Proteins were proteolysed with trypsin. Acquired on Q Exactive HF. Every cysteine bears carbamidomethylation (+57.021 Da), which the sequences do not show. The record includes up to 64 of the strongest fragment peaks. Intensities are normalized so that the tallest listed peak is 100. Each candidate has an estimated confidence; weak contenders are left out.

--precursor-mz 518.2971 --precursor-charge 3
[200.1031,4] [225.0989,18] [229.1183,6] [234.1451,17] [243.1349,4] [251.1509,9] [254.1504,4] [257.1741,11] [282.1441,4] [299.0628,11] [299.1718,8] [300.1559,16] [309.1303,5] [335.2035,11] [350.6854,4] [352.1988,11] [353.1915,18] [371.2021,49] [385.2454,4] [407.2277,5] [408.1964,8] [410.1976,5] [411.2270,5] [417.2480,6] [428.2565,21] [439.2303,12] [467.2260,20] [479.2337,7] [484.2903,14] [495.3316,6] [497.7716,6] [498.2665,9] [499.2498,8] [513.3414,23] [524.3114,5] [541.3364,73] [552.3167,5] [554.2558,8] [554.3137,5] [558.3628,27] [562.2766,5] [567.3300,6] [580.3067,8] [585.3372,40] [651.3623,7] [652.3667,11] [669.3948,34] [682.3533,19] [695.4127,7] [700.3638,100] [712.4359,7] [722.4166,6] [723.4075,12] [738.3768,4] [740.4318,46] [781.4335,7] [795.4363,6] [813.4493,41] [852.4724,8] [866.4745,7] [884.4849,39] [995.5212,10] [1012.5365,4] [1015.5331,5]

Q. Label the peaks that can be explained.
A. 234.1451 is y2 +SK, 371.2021 is y3 +H, 484.2903 is y4 +L, 585.3372 is y5 +T, 700.3638 is y6 +D, 350.6854 is y6^2+, 813.4493 is y7 +L, 407.2277 is y7^2+, 884.4849 is y8 +A, 1012.5365 is y9 +Q, 541.3364 is b5, 669.3948 is b6 +Q, 335.2035 is b6^2+, 740.4318 is b7 +A, 353.1915 is y3-H2O, 567.3300 is y5-H2O, 682.3533 is y6-H2O, 795.4363 is y7-H2O, 866.4745 is y8-H2O, 995.5212 is y9-NH3, 497.7716 is y9-H2O^2+, 498.2665 is y9-NH3^2+, 554.3137 is y10-H2O^2+, 411.2270 is b4-NH3, 524.3114 is b5-NH3, 652.3667 is b6-NH3, 722.4166 is b7-H2O, 723.4075 is b7-NH3, 651.3623 is b12-H2O^2+, 513.3414 is a5, 712.4359 is a7, 200.1031 is int. QA, 225.0989 is int. HS, 229.1183 is int. LD, 243.1349 is int. IE, 251.1509 is int. LH, 282.1441 is int. IEG-H2O, 299.1718 is int. GIQ, 300.1559 is int. IEG, 352.1988 is int. TLH, 439.2303 is int. TLHS, 467.2260 is int. DTLH

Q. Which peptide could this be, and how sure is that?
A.
- KIEGIQALDTLHSK: 99%

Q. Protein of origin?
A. Uncharacterized protein LOC113515954 (LOC113515954, A0A6J1WUI1), residues 62 to 75.